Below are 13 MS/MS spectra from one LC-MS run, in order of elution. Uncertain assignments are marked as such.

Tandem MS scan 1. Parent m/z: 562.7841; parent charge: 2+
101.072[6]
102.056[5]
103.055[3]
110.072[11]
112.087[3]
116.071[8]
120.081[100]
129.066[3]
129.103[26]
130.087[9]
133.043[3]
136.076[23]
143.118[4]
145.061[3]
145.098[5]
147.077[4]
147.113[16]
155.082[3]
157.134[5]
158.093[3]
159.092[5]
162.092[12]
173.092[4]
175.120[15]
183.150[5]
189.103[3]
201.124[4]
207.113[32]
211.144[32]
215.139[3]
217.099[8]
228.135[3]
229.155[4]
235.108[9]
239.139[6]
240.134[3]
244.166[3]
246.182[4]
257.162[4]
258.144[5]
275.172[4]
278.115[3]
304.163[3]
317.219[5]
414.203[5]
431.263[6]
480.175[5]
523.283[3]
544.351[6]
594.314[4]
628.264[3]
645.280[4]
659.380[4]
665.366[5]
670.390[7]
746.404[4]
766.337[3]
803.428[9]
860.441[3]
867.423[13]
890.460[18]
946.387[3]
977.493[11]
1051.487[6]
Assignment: FSSGSDLNAVK
Assignment confidence: 99%
Modifications: none
Share of listed intensity explained: 52%
Organism: Homo sapiens
Fragment ions: 120.081 Imm-F, 129.103 y1-H2O, 130.087 y1-NH3, 145.061 int SG, 147.113 y1, 207.113 a2, 217.099 b2-H2O, 228.135 int LN, 229.155 y2-NH3, 235.108 b2, 246.182 y2, 317.219 y3, 414.203 int DLNA, 431.263 y4, 544.351 y5, 659.380 y6, 746.404 y7, 803.428 y8, 890.460 y9, 977.493 y10

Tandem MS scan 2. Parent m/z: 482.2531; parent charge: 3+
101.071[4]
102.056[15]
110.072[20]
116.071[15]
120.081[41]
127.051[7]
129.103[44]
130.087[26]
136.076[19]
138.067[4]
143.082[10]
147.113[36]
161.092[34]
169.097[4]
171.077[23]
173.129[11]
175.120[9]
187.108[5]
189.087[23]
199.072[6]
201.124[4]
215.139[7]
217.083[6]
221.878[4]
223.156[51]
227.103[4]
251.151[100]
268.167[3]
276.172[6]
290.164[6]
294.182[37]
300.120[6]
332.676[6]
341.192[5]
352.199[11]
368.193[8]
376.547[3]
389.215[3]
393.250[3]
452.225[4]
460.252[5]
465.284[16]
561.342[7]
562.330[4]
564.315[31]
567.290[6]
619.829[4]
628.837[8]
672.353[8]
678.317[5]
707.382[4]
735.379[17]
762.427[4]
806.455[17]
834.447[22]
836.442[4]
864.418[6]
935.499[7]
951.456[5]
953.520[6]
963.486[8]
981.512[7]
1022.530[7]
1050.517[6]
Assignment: TSEPSRPEPAVFK
Assignment confidence: 99%
Modifications: none
Share of listed intensity explained: 44%
Organism: Homo sapiens
Fragment ions: 102.056 Imm-E, 120.081 Imm-F, 129.103 y1-H2O, 130.087 y1-NH3, 147.113 y1, 161.092 a2, 171.077 b2-H2O, 189.087 b2, 268.167 int PAV, 276.172 y2-H2O, 294.182 y2, 300.120 b3-H2O, 341.192 int PSR, 376.547 y10³⁺, 393.250 y3, 561.342 y5, 564.315 y10²⁺, 567.290 int PSRPE, 619.829 y11-H2O²⁺, 628.837 y11²⁺, 672.353 y12²⁺

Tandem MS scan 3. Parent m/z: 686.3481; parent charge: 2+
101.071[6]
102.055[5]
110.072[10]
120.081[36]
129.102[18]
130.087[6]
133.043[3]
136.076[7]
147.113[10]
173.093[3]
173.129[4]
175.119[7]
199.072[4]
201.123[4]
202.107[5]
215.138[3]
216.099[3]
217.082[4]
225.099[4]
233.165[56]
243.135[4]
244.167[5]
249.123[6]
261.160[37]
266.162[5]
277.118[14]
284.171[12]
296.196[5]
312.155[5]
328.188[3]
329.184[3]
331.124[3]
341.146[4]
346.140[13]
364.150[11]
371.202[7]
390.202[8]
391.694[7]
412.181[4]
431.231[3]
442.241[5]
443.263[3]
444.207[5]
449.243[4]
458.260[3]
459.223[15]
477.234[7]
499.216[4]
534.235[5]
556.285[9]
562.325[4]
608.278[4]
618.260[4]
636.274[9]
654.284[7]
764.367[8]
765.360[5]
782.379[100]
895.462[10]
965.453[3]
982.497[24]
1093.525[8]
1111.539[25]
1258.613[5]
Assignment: IFESLPENASHK
Assignment confidence: 99%
Modifications: none
Share of listed intensity explained: 82%
Organism: Homo sapiens
Fragment ions: 102.055 Imm-E, 110.072 Imm-H, 120.081 Imm-F, 129.102 y1-H2O, 130.087 y1-NH3, 147.113 y1, 173.129 int SL-CO, 199.072 int ES-H2O, 201.123 int SL, 217.082 int ES, 225.099 int SH, 233.165 a2, 249.123 int FE-CO, 261.160 b2, 266.162 y2-H2O, 277.118 int FE, 284.171 y2, 341.146 int PEN, 346.140 int FES-H2O, 364.150 int FES, 371.202 y3, 390.202 b3, 391.694 y7²⁺, 412.181 int PENA, 442.241 y4, 449.243 a4, 459.223 b4-H2O, 477.234 b4, 499.216 int PENAS, 556.285 y5, 636.274 int PENASH, 764.367 y7-H2O, 782.379 y7, 895.462 y8, 982.497 y9, 1093.525 y10-H2O, 1111.539 y10, 1258.613 y11

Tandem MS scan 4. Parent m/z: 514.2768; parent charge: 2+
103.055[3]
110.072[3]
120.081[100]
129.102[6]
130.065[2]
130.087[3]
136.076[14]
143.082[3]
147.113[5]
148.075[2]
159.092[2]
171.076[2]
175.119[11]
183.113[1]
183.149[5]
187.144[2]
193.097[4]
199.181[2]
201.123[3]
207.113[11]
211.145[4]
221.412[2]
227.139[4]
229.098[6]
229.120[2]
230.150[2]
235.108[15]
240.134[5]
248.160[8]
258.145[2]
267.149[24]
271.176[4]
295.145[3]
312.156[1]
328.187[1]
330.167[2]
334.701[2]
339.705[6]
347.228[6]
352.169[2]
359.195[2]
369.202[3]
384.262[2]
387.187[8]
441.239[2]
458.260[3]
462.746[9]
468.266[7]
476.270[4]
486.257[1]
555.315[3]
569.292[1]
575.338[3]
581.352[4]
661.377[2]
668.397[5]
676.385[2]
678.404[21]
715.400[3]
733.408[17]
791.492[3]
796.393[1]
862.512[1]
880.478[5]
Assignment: FFGTVEVTK
Assignment confidence: 99%
Modifications: none
Share of listed intensity explained: 55%
Organism: Homo sapiens
Fragment ions: 120.081 Imm-F, 129.102 y1-H2O, 130.087 y1-NH3, 147.113 y1, 183.113 int TV-H2O, 201.123 int TV, 229.120 int VE, 230.150 y2-H2O, 240.134 int GTV-H2O, 248.160 y2, 258.145 int GTV, 267.149 a2, 295.145 b2, 312.156 int TVE-H2O, 328.187 int VEV, 330.167 int TVE, 347.228 y3, 352.169 b3, 387.187 int GTVE, 458.260 y4-H2O, 476.270 y4, 575.338 y5, 676.385 y6, 715.400 y7-H2O, 733.408 y7, 880.478 y8

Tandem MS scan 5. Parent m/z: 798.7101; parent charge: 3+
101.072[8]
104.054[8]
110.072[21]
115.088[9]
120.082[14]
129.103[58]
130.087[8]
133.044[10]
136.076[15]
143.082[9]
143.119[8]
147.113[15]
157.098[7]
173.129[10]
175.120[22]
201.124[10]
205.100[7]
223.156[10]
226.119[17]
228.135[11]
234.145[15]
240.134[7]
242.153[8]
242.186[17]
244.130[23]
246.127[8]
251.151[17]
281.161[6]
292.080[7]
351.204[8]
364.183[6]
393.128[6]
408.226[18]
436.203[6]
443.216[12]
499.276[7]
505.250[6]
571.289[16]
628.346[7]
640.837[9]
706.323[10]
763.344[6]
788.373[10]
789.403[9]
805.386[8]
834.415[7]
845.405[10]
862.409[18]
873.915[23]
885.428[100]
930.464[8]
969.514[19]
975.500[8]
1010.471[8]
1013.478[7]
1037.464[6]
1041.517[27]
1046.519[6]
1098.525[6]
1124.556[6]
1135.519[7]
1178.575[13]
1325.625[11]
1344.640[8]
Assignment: AATMC(cam)IGPEGDLHGVPPGEC(cam)AVR
Assignment confidence: 90%
Modifications: carbamidomethylation on C5 and carbamidomethylation on C20
Share of listed intensity explained: 42%
Organism: Homo sapiens
Fragment ions: 104.054 Imm-M, 110.072 Imm-H, 115.088 a2, 133.044 Imm-C(cam), 143.082 b2, 175.120 y1, 226.119 b3-H2O, 244.130 b3, 351.204 int GVPP, 393.128 int TMC(cam), 443.216 y8²⁺, 788.373 y7, 845.405 y16²⁺, 873.915 y17²⁺, 885.428 y8, 930.464 y18²⁺, 1010.471 y19²⁺, 1041.517 y10, 1178.575 y11

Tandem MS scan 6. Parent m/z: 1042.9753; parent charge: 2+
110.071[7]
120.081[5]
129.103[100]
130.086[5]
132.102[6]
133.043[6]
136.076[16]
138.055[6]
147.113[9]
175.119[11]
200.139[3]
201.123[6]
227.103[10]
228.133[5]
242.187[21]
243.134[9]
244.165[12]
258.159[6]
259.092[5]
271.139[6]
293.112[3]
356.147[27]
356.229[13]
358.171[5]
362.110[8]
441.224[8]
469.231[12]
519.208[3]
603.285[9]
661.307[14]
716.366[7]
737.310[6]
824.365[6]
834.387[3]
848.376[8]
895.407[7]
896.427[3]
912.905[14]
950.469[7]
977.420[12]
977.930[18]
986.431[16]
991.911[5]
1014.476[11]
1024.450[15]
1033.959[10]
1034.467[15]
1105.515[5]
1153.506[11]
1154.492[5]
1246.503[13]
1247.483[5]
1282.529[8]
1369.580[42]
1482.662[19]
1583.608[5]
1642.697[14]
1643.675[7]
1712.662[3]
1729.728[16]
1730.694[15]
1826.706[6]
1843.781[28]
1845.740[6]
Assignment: LKNSC(cam)ISEEERDAYEEL
Assignment confidence: 99%
Modifications: carbamidomethylation on C5
Share of listed intensity explained: 51%
Organism: Homo sapiens
Fragment ions: 132.102 y1, 133.043 Imm-C(cam), 136.076 Imm-Y, 201.123 int IS, 242.187 b2, 243.134 y2-H2O, 259.092 int EE, 293.112 int YE, 356.229 b3, 362.110 int NSC(cam), 603.285 b5, 716.366 b6, 848.376 b14²⁺, 895.407 y7, 912.905 b15²⁺, 977.420 b16²⁺, 977.930 y16-NH3²⁺, 986.431 y16²⁺, 1024.450 y8, 1033.959 precursor-H2O²⁺, 1034.467 precursor-NH3²⁺, 1153.506 y9, 1282.529 y10, 1369.580 y11, 1482.662 y12, 1642.697 y13, 1712.662 y14-NH3, 1729.728 y14, 1826.706 y15-NH3, 1843.781 y15

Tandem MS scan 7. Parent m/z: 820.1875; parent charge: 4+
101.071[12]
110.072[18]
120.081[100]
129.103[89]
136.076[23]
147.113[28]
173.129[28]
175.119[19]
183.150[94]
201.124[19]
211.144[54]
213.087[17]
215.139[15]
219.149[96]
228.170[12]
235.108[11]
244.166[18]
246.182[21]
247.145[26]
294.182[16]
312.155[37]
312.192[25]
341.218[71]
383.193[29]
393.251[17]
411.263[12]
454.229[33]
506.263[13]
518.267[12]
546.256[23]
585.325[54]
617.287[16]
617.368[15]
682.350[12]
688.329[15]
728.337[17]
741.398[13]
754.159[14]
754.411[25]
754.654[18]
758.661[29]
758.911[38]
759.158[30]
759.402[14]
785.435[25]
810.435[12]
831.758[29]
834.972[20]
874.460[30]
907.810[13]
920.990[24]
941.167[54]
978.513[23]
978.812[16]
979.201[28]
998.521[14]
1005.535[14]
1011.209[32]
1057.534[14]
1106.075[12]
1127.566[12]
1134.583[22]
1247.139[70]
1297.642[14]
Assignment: FVPLTVKPQGPSADGDVGAELTRPLDKNEVK
Assignment confidence: 90%
Modifications: none
Share of listed intensity explained: 52%
Organism: Homo sapiens
Fragment ions: 101.071 Imm-Q, 120.081 Imm-F, 129.103 y1-H2O, 147.113 y1, 219.149 a2, 228.170 y2-H2O, 246.182 y2, 247.145 b2, 294.182 int PLT-H2O, 312.192 int PLT, 393.251 b7²⁺, 411.263 int VPLT, 617.368 y5, 758.661 y29⁴⁺, 758.911 y29⁴⁺+i, 759.158 y29⁴⁺+2i, 759.402 y29⁴⁺+3i, 785.435 y14²⁺, 831.758 y24³⁺, 834.972 y15²⁺, 874.460 y25³⁺, 920.990 y17²⁺, 941.167 y27³⁺, 978.513 y18²⁺, 1011.209 y29³⁺, 1057.534 y20²⁺, 1106.075 y21²⁺, 1134.583 y22²⁺, 1247.139 y24²⁺

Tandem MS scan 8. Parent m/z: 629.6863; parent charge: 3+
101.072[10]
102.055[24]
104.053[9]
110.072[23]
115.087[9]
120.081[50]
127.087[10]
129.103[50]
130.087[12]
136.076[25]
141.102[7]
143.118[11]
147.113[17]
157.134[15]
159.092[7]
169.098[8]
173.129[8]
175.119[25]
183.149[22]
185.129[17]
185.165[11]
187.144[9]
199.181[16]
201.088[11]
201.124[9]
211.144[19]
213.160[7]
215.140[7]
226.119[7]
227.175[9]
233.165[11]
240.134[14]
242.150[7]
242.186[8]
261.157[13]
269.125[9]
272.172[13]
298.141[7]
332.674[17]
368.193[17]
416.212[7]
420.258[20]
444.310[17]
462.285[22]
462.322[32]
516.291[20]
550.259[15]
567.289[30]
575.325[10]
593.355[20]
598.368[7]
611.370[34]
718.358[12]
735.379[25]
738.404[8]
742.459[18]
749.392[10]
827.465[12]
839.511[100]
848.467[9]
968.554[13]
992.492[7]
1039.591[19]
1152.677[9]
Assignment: IAGGPGNPALAEPLIQNVR
Assignment confidence: 99%
Modifications: none
Share of listed intensity explained: 38%
Organism: Homo sapiens
Fragment ions: 101.072 Imm-Q, 102.055 Imm-E, 157.134 a2, 175.119 y1, 185.129 b2, 242.150 b3, 269.125 int PGN, 298.141 int AEP, 420.258 y7²⁺, 516.291 y4, 550.259 b7-NH3, 567.289 b7, 718.358 b9-NH3, 735.379 b9, 742.459 y6, 839.511 y7, 848.467 b10, 968.554 y8, 1039.591 y9, 1152.677 y10

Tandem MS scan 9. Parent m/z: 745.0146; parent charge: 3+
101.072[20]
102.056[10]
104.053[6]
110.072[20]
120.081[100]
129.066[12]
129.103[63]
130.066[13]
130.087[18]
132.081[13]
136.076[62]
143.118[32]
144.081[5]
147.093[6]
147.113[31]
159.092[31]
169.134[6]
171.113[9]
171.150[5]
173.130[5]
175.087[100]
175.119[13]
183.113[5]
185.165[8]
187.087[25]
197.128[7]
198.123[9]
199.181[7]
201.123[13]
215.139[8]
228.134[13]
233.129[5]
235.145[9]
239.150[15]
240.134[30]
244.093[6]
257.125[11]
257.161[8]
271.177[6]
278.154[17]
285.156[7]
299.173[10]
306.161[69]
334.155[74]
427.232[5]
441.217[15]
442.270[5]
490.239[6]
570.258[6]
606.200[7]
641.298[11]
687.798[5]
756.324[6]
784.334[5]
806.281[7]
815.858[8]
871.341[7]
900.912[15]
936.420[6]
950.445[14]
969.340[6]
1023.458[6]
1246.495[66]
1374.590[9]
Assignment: FWVGIGAQKPYDDDAEYMK
Assignment confidence: 99%
Modifications: none
Share of listed intensity explained: 65%
Organism: Homo sapiens
Fragment ions: 101.072 Imm-Q, 102.056 Imm-E, 104.053 Imm-M, 120.081 Imm-F, 129.066 int GA, 129.103 y1-H2O, 130.087 y1-NH3, 136.076 Imm-Y, 143.118 int GI-CO, 147.113 y1, 159.092 Imm-W, 171.113 int GI, 228.134 int GIG, 257.125 int GAQ, 257.161 int QK, 278.154 y2, 299.173 int GIGA, 306.161 a2, 334.155 b2, 441.217 y3, 570.258 y4, 641.298 y5, 687.798 y11²⁺, 756.324 y6, 815.858 y14²⁺, 900.912 y16²⁺, 950.445 y17²⁺, 1246.495 y10, 1374.590 y11

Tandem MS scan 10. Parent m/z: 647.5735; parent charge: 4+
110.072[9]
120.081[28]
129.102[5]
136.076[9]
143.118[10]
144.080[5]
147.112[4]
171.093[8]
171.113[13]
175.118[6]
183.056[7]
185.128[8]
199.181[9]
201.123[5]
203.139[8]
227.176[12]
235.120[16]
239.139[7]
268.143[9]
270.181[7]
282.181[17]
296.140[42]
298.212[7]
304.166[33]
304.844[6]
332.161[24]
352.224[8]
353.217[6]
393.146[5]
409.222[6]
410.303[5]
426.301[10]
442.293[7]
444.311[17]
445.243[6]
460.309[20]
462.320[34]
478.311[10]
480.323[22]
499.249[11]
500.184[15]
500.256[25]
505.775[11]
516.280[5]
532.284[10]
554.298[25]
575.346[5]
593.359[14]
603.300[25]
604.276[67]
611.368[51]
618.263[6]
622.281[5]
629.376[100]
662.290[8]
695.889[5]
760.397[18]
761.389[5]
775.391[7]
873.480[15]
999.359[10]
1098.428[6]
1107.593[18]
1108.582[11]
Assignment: (ac)-C(cam)EEHQLC(cam)VVAVLPHILDTGAAGR
Assignment confidence: 90%
Modifications: acetylation on the N-terminus, carbamidomethylation on C1 and carbamidomethylation on C7
Share of listed intensity explained: 16%
Organism: Homo sapiens
Fragment ions: 110.072 Imm-H, 175.118 y1, 500.184 b7²⁺, 505.775 y10²⁺, 532.284 y6, 554.298 y11²⁺, 695.889 y14²⁺, 760.397 y8, 873.480 y9, 999.359 b7, 1098.428 b8, 1107.593 y11

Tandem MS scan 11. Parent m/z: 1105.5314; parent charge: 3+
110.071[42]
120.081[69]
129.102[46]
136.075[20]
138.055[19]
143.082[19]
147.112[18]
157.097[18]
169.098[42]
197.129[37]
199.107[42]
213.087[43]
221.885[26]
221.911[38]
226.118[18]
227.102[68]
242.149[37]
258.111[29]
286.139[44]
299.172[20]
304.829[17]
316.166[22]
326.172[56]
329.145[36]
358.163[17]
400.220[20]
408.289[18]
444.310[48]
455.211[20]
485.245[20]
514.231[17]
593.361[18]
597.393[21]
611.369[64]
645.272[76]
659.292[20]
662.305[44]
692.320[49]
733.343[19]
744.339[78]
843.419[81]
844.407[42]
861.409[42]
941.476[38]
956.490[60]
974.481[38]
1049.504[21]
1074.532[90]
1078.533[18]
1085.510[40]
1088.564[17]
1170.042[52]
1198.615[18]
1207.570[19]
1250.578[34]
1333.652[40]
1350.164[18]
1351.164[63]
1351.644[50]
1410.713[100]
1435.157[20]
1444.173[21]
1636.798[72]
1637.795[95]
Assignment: AAVGEPAFLSEEFQNSPEPDLEIVVC(cam)SGHGK via the M+1 peak
Assignment confidence: 80%
Close rivals: AAVGEPAFLSEEFQN(deam)SPEPDLEIVVC(cam)SGHGK (prob. 5%)
Organism: Homo sapiens
Fragment ions under the best match: 110.071 Imm-H, 120.081 Imm-F, 129.102 y1-H2O, 143.082 b2, 147.112 y1, 242.149 b3, 286.139 int VGE, 299.172 b4, 316.166 int PAF, 326.172 int PDL, 358.163 int DLE, 455.211 int EPDL, 485.245 y5, 645.272 y6, 744.339 y7, 843.419 y8, 956.490 y9, 974.481 y18-H2O²⁺, 1198.615 y11, 1410.713 y13, 1435.157 y26-NH3²⁺, 1636.798 y15, 1637.795 y15+i

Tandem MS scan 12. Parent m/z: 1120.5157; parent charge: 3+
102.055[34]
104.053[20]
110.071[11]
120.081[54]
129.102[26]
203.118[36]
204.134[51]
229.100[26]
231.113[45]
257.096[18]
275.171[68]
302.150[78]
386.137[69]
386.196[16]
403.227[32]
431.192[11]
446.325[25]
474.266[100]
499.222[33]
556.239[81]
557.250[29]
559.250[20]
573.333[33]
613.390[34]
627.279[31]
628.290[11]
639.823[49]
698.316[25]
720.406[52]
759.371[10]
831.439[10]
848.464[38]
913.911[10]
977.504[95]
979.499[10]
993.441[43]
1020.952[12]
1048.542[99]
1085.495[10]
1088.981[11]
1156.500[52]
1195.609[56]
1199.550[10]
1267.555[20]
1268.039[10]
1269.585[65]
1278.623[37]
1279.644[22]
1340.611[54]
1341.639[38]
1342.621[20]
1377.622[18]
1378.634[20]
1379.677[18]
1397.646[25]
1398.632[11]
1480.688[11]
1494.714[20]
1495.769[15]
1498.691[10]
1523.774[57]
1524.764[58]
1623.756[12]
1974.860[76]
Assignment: (ac)-C(cam)LELGAASAHYIAGTMEDMTFAEQFVAQAGK
Assignment confidence: 90%
Modifications: acetylation on the N-terminus and carbamidomethylation on C1
Share of listed intensity explained: 41%
Organism: Homo sapiens
Fragment ions: 102.055 Imm-E, 104.053 Imm-M, 110.071 Imm-H, 120.081 Imm-F, 129.102 y1-H2O, 204.134 y2, 275.171 y3, 403.227 y4, 474.266 y5, 573.333 y6, 639.823 y12-H2O²⁺, 720.406 y7, 831.439 y8-NH3, 848.464 y8, 977.504 y9, 1048.542 y10, 1156.500 b21²⁺, 1195.609 y11, 1279.644 y12-NH3

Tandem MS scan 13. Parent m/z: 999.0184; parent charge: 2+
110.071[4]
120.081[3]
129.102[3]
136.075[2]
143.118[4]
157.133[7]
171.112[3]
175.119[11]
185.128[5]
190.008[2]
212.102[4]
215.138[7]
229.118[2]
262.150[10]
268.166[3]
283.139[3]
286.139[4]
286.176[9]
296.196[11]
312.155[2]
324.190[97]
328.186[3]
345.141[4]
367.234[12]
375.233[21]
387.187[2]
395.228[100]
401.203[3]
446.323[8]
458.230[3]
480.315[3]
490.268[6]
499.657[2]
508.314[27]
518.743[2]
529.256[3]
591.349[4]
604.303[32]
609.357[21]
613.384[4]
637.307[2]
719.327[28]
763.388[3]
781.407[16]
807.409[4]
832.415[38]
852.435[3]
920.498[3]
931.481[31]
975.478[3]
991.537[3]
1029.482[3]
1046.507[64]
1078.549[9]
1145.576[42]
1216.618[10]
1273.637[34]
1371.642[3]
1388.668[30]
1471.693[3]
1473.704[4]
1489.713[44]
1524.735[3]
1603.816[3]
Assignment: (pyro)-QLVALTDGAVDVLDNDLSR
Assignment confidence: 99%
Modifications: cyclisation to pyroglutamate on the N-terminus
Share of listed intensity explained: 90%
Organism: Homo sapiens
Fragment ions: 143.118 int VA-CO, 157.133 int AL-CO, 171.112 int VA, 175.119 y1, 185.128 int AL, 215.138 int LT, 229.118 int LD, 262.150 y2, 268.166 int ALT-H2O, 286.139 int AVD, 286.176 int ALT, 296.196 a3, 324.190 b3, 328.186 int DVL, 345.141 int TDGA, 367.234 a4, 375.233 y3, 387.187 int LTDG, 395.228 b4, 401.203 int ALTD, 480.315 a5, 490.268 y4, 508.314 b5, 591.349 b6-H2O, 604.303 y5, 609.357 b6, 719.327 y6, 763.388 b8-H2O, 781.407 b8, 832.415 y7, 852.435 b9, 931.481 y8, 1029.482 y9-NH3, 1046.507 y9, 1145.576 y10, 1216.618 y11, 1273.637 y12, 1371.642 y13-NH3, 1388.668 y13, 1471.693 y14-H2O, 1489.713 y14

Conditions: The sample was sourced from Homo sapiens. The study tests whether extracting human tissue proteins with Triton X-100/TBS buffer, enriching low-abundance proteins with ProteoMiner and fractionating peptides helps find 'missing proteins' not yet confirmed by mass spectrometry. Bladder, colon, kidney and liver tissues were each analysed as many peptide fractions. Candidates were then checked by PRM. The sample: material: liver tissue; method: LC-MS/MS, Q Exactive HF. How were the ions fragmented? By HCD.